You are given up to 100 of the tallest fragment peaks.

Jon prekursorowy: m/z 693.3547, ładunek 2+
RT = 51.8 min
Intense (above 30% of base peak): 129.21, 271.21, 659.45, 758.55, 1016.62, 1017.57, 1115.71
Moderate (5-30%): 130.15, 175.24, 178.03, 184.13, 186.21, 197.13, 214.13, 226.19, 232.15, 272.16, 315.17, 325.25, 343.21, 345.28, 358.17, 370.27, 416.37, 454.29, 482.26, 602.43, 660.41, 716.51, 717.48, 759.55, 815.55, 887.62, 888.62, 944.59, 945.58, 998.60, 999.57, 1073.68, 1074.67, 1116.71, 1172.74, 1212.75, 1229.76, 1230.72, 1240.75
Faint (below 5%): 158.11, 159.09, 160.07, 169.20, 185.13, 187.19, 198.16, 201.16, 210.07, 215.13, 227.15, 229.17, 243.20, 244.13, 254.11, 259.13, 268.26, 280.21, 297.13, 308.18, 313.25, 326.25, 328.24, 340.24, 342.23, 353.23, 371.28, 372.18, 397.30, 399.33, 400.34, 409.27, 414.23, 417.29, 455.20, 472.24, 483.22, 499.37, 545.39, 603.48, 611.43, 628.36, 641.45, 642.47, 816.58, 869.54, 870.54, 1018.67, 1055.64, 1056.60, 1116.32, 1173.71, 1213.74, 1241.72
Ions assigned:
mz,ion
175.24,y1
232.15,y2
345.28,y3
416.37,y4
545.39,y5
602.43,y6
659.45,y7
758.55,y8
887.62,y9
1016.62,y10
1115.71,y11
1229.76,y12
271.21,b2
370.27,b3
499.37,b4
628.36,b5
399.33,y4-NH3
641.45,y7-H2O
642.47,y7-NH3
869.54,y9-H2O
998.60,y10-H2O
1212.75,y12-NH3
353.23,b3-NH3
482.26,b4-NH3
611.43,b5-NH3
129.21,a1
243.20,a2
342.23,a3
371.28,b3 isotope
417.29,y4 isotope
483.22,b4-NH3 isotope
603.48,y6 isotope
660.41,y7 isotope
759.55,y8 isotope
888.62,y9 isotope
1017.57,y10 isotope
1213.74,y12-NH3 isotope
1230.72,y12 isotope
ID: (cam)-VNVEEVGGEALGR, 75%
Precursor neutral mass: 1384.695 Da

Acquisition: Digestion was done with trypsin. Method used for fragmentation: HCD. Fragment tolerance: 0.5 m/z.